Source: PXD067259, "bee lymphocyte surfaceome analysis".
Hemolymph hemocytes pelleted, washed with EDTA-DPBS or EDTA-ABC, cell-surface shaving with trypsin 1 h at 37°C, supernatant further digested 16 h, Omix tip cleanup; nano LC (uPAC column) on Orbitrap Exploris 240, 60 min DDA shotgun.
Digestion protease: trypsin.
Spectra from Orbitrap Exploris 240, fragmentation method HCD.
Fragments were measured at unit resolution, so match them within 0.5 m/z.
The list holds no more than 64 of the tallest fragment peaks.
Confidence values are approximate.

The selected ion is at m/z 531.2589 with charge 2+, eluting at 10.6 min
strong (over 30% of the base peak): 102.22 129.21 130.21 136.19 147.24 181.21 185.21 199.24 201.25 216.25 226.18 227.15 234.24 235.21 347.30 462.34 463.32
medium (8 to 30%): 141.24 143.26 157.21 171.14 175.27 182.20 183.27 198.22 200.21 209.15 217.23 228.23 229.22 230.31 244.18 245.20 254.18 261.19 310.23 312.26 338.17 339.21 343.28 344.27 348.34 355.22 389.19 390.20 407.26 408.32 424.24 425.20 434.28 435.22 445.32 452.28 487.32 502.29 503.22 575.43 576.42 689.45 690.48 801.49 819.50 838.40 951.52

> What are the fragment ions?
129.21,y1-H2O
147.24,y1
216.25,a2
226.18,b2-H2O
234.24,y2
244.18,b2
347.30,y3
355.22,b3-H2O
445.32,y4-NH3
462.34,y4
576.42,y5
689.45,y6
801.49,y7-NH3

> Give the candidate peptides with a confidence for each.
NEEINDISK, confident, 99%

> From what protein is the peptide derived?
Maternal protein tudor (LOC100576747, A0A7M7MY05), residues 2248 to 2256.

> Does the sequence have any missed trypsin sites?
Missed sites: 0.